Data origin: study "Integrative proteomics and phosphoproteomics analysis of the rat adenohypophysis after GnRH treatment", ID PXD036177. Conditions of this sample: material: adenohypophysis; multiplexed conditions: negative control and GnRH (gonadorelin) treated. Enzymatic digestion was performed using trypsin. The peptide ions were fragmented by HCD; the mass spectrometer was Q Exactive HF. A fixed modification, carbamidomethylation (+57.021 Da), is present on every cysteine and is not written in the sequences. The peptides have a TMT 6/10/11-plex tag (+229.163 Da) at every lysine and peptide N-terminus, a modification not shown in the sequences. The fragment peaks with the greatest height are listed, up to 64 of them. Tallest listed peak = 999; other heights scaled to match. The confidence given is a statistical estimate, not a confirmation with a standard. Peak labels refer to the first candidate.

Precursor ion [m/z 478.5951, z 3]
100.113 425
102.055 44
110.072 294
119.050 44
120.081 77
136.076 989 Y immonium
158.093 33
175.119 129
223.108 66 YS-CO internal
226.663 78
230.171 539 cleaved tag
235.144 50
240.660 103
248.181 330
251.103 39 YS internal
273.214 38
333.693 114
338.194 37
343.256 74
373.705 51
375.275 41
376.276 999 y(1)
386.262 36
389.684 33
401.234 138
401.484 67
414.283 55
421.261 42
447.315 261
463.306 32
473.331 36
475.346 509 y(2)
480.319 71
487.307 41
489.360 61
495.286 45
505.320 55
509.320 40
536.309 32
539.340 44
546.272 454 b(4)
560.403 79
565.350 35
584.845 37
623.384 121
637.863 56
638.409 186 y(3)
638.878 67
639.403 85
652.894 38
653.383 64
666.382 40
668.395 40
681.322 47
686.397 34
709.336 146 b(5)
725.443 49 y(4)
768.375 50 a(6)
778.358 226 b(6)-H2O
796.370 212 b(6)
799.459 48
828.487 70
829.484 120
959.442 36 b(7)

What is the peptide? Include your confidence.
SGGDYSYVK
How sure: confident, 99%